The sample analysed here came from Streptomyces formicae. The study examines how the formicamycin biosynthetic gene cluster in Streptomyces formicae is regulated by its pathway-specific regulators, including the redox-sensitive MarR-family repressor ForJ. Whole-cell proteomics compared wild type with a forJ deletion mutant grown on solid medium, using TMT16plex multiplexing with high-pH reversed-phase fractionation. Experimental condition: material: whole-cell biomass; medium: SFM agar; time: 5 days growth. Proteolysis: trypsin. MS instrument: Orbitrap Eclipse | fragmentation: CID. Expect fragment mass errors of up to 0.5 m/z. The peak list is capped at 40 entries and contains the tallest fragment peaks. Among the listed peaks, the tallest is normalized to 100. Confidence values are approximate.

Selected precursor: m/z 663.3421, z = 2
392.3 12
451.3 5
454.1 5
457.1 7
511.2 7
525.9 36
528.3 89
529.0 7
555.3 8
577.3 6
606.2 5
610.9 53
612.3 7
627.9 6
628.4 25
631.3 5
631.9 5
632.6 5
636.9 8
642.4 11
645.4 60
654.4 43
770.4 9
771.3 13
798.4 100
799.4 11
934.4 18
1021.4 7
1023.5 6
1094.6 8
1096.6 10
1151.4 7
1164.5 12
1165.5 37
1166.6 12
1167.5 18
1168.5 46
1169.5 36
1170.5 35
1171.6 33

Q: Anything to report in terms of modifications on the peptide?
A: Yes (a TMTpro tag on the N-terminus).

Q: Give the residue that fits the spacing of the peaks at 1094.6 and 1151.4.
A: That is a gap of 56.8, so it matches glycine (G) (residue mass 57.0).

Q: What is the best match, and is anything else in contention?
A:
#1 (tmtpro)-SYGGEPGAAGR	confident, 99%

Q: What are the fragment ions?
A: 392.3 is b1, 511.2 is y6-NH3, 528.3 is y6, 555.3 is b2, 612.3 is b3, 654.4 is precursor-H2O++, 770.4 is a5, 771.3 is y9, 798.4 is b5, 799.4 is b5 isotope, 934.4 is y10, 1023.5 is b8, 1094.6 is b9, 1151.4 is b10